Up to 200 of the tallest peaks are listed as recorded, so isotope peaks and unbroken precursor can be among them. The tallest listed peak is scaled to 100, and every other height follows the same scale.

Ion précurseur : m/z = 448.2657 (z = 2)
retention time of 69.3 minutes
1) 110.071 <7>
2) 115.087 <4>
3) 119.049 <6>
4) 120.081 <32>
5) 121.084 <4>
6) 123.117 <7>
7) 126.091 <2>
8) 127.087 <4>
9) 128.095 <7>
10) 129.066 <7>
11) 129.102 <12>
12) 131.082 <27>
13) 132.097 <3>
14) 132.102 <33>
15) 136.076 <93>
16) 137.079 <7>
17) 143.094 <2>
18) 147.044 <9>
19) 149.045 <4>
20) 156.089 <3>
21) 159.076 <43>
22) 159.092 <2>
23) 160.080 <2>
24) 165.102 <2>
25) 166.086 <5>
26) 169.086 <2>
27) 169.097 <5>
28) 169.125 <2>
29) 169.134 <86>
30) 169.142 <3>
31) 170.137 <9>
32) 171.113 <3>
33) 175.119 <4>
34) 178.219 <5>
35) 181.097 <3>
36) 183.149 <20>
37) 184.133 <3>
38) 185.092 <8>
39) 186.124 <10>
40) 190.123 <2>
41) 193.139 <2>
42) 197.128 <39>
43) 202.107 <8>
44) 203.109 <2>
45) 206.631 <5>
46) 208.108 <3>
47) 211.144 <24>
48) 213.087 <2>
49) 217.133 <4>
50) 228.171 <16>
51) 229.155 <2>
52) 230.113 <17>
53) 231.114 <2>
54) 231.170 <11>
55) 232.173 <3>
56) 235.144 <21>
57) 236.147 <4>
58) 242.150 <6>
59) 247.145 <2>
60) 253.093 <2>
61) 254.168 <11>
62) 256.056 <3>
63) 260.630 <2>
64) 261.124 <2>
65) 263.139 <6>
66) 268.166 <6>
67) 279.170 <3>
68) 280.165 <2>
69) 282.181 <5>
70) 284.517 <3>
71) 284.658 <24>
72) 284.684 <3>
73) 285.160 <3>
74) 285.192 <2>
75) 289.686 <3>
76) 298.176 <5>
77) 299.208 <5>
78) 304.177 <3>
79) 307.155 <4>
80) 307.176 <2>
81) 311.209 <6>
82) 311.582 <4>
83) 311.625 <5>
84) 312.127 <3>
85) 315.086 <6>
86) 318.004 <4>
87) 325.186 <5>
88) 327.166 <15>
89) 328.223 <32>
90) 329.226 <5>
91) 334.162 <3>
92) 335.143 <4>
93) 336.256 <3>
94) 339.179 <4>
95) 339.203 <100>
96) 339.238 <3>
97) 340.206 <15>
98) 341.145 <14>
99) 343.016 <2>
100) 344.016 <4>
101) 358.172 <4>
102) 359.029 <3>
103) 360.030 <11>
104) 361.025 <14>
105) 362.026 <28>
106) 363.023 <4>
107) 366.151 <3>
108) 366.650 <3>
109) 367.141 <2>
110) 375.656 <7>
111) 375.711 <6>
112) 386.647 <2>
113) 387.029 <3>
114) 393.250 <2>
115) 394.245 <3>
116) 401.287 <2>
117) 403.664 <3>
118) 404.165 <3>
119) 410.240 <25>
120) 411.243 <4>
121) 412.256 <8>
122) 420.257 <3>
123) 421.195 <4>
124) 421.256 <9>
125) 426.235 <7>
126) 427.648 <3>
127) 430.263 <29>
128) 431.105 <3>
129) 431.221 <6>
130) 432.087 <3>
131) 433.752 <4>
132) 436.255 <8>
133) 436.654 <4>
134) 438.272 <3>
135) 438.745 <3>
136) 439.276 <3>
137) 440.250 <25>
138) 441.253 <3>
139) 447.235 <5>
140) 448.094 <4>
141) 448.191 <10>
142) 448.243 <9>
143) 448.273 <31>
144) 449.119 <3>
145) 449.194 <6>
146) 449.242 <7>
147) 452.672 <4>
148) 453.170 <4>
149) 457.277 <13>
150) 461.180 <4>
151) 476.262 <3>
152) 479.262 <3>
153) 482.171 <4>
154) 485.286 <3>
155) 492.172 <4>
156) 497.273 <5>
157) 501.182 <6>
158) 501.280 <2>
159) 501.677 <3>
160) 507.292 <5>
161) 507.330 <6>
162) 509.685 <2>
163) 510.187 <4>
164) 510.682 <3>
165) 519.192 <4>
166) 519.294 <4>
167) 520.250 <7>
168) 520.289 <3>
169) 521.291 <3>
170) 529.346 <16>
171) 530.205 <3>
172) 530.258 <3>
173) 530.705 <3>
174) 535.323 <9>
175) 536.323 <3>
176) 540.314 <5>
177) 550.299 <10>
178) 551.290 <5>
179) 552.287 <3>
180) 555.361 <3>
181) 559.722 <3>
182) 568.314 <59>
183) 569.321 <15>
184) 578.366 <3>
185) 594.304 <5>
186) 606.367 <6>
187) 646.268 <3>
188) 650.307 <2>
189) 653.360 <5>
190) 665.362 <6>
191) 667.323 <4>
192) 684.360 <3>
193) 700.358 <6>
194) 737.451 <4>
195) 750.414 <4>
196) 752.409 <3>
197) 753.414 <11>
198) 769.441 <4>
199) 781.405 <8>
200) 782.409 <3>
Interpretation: SAAPLQPVL
Match probability: 0.99
PTMs: none; Elemental formula: C41H70N10O12; Matched intensity: 30%; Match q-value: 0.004; Organism: Homo sapiens; Observed mass: 894.517 Da; Stretches of unproven order: S1-A2
Fragment annotation:
132.102: y1
231.170: y2
328.223: y3
737.451: y7
159.076: b2
230.113: b3
327.166: b4
440.250: b5
568.314: b6
665.362: b7
438.272: y4-H2O
550.299: b6-H2O
131.082: a2
412.256: a5
540.314: a6
282.181: internal APL
325.186: internal QPV
339.203: internal PLQ
410.240: internal APLQ
436.255: internal PLQP
535.323: internal PLQPV
160.080: b2 13C
232.173: y2 13C
329.226: y3 13C
340.206: internal PLQ 13C
411.243: internal APLQ 13C
441.253: b5 13C
536.323: internal PLQPV 13C
569.321: b6 13C

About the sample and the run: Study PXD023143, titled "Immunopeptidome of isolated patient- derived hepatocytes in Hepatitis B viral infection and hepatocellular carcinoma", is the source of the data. Species of origin: Homo sapiens. The sample: extract: HLA-I bound peptides (immunoprecipitation). Digestion: none; peptides measured without protease treatment. Instrument: Orbitrap Fusion Lumos, HCD.